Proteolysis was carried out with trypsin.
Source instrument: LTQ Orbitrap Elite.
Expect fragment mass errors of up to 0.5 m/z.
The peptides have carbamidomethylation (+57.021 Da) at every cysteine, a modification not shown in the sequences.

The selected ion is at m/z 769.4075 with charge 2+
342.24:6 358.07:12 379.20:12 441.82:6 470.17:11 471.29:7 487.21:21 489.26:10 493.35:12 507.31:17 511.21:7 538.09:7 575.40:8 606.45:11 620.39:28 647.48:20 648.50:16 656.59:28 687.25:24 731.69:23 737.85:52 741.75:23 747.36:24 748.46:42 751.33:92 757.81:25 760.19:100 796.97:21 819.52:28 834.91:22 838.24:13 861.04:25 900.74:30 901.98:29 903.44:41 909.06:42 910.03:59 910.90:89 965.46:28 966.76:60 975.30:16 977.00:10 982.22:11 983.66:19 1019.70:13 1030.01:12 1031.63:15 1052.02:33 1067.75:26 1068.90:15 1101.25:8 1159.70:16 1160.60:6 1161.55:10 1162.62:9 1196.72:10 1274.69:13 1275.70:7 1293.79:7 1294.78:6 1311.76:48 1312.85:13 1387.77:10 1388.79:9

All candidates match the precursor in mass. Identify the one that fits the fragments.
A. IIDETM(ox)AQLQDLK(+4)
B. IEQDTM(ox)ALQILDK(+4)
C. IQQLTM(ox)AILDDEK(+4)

A.

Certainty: firm
Peak identities: 342.24 b3 | 379.20 y3 | 507.31 y4 | 620.39 y5 | 656.59 y11^2+ | 748.46 y6 | 760.19 p-H2O^2+ | 819.52 y7 | 966.76 y8 | 1031.63 b9 | 1067.75 y9 | 1068.90 y9 isotope | 1159.70 b10 | 1160.60 b10 isotope | 1196.72 y10 | 1274.69 b11 | 1275.70 b11 isotope | 1293.79 y11-H2O | 1311.76 y11 | 1312.85 y11 isotope | 1387.77 b12 | 1388.79 b12 isotope